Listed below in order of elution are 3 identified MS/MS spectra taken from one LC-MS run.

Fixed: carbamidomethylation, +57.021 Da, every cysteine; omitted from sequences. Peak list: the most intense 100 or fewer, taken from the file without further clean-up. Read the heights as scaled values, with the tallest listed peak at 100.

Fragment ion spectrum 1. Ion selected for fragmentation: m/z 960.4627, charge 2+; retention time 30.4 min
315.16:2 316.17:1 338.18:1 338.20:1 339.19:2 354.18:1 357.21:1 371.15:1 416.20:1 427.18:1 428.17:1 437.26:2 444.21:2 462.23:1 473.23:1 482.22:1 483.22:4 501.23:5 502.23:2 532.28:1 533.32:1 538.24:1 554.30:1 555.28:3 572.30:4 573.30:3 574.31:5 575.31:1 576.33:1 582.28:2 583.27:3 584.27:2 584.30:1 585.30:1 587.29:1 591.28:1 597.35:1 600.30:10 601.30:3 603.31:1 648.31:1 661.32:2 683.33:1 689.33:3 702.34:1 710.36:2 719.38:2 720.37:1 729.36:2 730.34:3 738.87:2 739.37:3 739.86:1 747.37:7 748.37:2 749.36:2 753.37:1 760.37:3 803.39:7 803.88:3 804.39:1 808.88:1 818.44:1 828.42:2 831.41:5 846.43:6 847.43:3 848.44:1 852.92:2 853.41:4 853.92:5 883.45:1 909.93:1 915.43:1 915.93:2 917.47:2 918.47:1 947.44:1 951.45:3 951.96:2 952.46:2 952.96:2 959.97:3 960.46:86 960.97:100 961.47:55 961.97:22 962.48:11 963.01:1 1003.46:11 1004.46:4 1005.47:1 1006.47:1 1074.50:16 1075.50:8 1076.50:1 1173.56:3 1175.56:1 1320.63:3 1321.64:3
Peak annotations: 338.18: y2+, 437.26: y3+, 574.31: y4+, 689.33: y5+, 760.37: y6+, 831.41: y7+, 1003.46: y9+, 1074.50: y10+, 1173.56: y11+, 587.29: y11++, 1320.63: y12+, 710.36: y13++, 738.87: y14++, 803.39: y15++, 852.92: y16++, 909.93: y17++, 315.16: b3+, 444.21: b4+, 501.23: b5+, 600.30: b6+, 747.37: b7+, 846.43: b8+, 917.47: b9+, 427.18: b4-NH3+, 483.22: b5-H2O+, 582.28: b6-H2O+, 583.27: b6-NH3+, 729.36: b7-H2O+, 730.34: b7-NH3+, 828.42: b8-H2O+, 473.23: a5+, 572.30: a6+, 719.38: a7+, 818.44: a8+, 951.45: prec-H2O++, 960.46: prec++, 502.23: b5+ 13C, 573.30: a6+ 13C, 575.31: y4+ 13C, 584.27: b6-NH3+ 13C, 601.30: b6+ 13C, 739.37: y14++ 13C, 748.37: b7+ 13C, 749.36: b7+ 13C2, 847.43: b8+ 13C, 848.44: b8+ 13C2, 918.47: b9+ 13C, 951.96: prec-H2O++ 13C, 952.46: prec-H2O++ 13C2, 952.96: prec-H2O++ 13C3, 960.97: prec++ 13C, 961.47: prec++ 13C2, 961.97: prec++ 13C3, 1004.46: y9+ 13C, 1005.47: y9+ 13C2, 1006.47: y9+ 13C3, 1075.50: y10+ 13C, 1076.50: y10+ 13C2, 1321.64: y12+ 13C
Leading candidate: TNVEGVFVAGDAADHVYR
Conf.: 0.99

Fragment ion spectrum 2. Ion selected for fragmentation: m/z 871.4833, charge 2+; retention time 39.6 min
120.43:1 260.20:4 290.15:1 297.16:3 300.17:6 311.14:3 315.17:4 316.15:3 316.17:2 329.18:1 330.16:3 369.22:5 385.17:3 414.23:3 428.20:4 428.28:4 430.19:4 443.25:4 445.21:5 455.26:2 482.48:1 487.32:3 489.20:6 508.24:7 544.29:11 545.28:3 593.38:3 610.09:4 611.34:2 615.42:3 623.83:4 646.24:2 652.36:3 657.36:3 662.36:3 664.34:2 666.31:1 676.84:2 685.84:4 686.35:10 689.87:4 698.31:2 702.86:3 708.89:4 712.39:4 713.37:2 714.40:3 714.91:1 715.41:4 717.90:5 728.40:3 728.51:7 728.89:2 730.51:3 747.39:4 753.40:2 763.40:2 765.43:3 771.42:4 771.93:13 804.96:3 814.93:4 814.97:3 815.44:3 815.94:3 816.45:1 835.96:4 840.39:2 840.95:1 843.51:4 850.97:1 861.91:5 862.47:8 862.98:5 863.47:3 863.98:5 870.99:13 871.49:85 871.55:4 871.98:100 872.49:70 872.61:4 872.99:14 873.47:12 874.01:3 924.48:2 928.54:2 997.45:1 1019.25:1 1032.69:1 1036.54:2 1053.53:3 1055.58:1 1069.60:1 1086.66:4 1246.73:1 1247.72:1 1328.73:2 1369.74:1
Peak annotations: 260.20: y2+, 487.32: y4+, 615.42: y5+, 728.51: y6+, 1328.73: y11+, 714.40: y12++, 771.42: y13++, 814.93: y14++, 315.17: b3+, 414.23: b4+, 1069.60: y9-NH3+, 297.16: b3-H2O+, 997.45: b9-NH3+, 676.84: b12-NH3++, 862.47: prec-H2O++, 871.49: prec++, 714.91: y12++ 13C, 815.44: y14++ 13C, 815.94: y14++ 13C2, 862.98: prec-H2O++ 13C, 863.47: prec-H2O++ 13C2, 863.98: prec-H2O++ 13C3, 871.98: prec++ 13C, 872.49: prec++ 13C2, 872.99: prec++ 13C3
Leading candidate: ISNVELDNELKNIIK
Conf.: 0.99

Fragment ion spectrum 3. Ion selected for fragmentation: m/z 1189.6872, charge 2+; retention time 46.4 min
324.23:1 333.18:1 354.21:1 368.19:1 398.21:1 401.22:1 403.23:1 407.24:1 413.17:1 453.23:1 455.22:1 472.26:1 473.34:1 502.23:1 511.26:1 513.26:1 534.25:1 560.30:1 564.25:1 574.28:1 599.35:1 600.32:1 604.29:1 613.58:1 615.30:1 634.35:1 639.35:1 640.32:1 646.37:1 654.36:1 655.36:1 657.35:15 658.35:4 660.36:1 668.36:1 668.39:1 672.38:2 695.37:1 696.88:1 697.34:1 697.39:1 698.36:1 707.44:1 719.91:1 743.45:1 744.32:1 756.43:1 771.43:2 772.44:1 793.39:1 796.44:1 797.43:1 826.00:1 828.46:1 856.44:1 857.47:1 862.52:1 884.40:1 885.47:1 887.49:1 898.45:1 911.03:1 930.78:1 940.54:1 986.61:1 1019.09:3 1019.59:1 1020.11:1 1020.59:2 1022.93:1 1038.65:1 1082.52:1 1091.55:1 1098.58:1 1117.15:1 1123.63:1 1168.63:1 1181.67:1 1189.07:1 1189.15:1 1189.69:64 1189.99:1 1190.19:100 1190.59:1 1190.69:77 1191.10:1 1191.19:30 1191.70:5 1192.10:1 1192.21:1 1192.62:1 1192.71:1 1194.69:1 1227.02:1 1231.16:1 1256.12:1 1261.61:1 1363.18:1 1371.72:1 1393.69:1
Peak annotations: 333.18: y3+, 560.30: y5+, 657.35: y6+, 756.43: y7+, 940.54: y9+, 857.47: y15++, 1019.09: y18++, 1038.65: b9+, 719.91: b12++, 639.35: y6-H2O+, 640.32: y6-NH3+, 1189.69: prec++, 324.23: int(PLI), 658.35: y6+ 13C, 1019.59: y18++ 13C, 1190.19: prec++ 13C, 1190.69: prec++ 13C2, 1191.19: prec++ 13C3
Leading candidate: VLEPLIIFIRDEIAVPNIGEK
Conf.: 0.90

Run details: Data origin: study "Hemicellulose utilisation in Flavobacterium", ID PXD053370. Sample from Flavobacterium sp. F52. Recorded for this sample: strain: DSM2064 (UW101); material: whole cells; medium: minimal A medium with glucose. The protease used was trypsin. The instrument used was Orbitrap Fusion.